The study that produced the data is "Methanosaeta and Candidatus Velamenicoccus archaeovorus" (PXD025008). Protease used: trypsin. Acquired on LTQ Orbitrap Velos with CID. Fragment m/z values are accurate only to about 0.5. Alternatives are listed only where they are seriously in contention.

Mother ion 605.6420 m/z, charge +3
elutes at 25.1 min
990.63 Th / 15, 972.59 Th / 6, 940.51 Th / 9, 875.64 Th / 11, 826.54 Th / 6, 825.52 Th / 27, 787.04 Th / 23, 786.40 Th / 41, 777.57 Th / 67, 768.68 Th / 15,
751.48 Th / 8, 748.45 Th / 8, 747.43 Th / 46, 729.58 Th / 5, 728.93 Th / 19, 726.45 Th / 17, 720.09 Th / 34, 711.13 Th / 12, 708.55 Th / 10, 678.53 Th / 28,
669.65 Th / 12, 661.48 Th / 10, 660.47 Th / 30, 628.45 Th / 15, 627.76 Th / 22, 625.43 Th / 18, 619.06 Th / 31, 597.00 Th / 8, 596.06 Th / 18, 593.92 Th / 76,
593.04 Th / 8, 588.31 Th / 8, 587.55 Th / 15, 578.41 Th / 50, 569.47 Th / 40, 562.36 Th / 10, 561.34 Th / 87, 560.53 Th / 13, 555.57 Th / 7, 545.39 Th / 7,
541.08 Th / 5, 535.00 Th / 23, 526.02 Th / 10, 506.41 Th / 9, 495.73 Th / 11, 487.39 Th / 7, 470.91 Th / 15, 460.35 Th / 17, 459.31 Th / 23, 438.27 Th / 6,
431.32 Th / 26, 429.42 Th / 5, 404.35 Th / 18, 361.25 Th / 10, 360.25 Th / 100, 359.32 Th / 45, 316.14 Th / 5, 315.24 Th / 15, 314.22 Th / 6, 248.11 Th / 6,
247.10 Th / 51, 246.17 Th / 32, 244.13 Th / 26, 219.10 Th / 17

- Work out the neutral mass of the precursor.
  The neutral mass is 1813.904 Da, from (m/z − 1.00728) × 3.

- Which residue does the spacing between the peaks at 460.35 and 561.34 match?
  They sit 100.99 apart, and that matches threonine (T) (residue mass 101.05).

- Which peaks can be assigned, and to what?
    244.13 y2 +PK
  359.32 y3 +D
  460.35 y4 +T
  561.34 y5 +T
  660.47 y6 +V
  747.43 y7 +S
  875.64 y8 +Q
  438.27 y8^2+
  990.63 y9 +D
  495.73 y9^2+
  545.39 y10^2+ +V
  596.06 y11^2+ +T
  751.48 y14^2+ +PDV
  314.22 b3 +KGQ
  625.43 b6 +PDV
  726.45 b7 +T
  825.52 b8 +V
  940.51 b9 +D
  470.91 b9^2+
  535.00 b10^2+ +Q
  578.41 b11^2+ +S
  627.76 b12^2+ +V
  678.53 b13^2+ +T
  728.93 b14^2+ +T
  786.40 b15^2+ +D
  429.42 y8-18^2+
  972.59 y9-18
  404.35 b8-18^2+
  526.02 b10-18^2+
  569.47 b11-18^2+
  619.06 b12-18^2+
  669.65 b13-18^2+
  720.09 b14-18^2+
  777.57 b15-18^2+
  562.36 y5 isotope
  661.48 y6 isotope
  748.45 y7 isotope
  826.54 b8 isotope

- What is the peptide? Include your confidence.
  KGQPDVTVDQSVTTDPK
Conf.: confident

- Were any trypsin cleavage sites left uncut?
  Count: 1. Location: after K1.